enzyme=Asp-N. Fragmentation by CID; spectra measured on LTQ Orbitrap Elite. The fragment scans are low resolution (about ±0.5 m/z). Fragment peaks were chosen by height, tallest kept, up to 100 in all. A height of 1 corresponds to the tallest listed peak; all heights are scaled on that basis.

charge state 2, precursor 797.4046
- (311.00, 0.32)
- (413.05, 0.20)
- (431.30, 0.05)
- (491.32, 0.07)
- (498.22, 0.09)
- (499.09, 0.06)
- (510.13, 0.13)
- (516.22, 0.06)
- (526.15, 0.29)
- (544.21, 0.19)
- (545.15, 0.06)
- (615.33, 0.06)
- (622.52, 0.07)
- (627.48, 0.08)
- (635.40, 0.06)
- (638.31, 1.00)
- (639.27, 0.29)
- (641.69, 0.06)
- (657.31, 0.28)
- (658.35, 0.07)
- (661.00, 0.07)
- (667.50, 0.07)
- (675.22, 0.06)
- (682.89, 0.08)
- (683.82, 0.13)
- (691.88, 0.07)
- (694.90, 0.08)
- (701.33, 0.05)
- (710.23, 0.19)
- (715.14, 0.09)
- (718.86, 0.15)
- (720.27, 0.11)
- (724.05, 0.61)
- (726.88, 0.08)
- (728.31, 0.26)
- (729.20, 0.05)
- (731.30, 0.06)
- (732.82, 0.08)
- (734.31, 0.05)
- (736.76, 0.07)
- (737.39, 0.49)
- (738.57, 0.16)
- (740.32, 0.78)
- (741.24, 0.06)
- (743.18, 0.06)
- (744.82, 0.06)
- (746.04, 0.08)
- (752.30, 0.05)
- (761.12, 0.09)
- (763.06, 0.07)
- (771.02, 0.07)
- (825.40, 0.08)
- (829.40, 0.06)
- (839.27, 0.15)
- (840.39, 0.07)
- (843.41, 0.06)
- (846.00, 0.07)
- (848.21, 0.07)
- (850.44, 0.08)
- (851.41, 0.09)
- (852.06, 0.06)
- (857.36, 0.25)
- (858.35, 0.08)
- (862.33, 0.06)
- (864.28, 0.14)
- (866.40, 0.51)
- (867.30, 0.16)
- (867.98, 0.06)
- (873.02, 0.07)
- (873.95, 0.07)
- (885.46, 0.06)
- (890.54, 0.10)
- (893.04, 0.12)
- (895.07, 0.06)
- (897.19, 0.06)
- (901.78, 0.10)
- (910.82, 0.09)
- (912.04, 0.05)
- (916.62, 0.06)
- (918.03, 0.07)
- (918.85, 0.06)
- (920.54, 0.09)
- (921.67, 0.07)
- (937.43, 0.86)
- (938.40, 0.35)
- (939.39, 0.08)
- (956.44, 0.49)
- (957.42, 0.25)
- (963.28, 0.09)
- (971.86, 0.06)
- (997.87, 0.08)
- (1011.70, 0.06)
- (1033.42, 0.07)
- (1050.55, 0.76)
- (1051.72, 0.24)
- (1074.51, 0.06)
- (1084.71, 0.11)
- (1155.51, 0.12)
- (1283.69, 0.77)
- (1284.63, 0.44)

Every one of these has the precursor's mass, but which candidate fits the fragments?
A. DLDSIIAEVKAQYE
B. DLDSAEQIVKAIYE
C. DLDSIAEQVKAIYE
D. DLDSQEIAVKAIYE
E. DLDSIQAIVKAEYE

A fits best. Matches (b and y ions) = 20 for A, 8 for B, 13 for C, 7 for D and 13 for E.

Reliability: 0.99
Fragment matches: 311.00 (y2), 510.13 (y4), 638.31 (y5), 737.39 (y6), 866.40 (y7), 937.43 (y8), 1050.55 (y9), 683.82 (y12(2+)), 740.32 (y13(2+)), 544.21 (b5), 657.31 (b6), 728.31 (b7), 857.36 (b8), 956.44 (b9), 1084.71 (b10), 1155.51 (b11), 1283.69 (b12), 724.05 (b13(2+)), 720.27 (y6-NH3), 413.05 (b4-H2O), 526.15 (b5-H2O), 516.22 (a5), 829.40 (a8), 545.15 (b5 M+1), 658.35 (b6 M+1), 729.20 (b7 M+1), 738.57 (y6 M+1), 858.35 (b8 M+1), 867.30 (y7 M+1), 938.40 (y8 M+1), 957.42 (b9 M+1), 1051.72 (y9 M+1), 1284.63 (b12 M+1)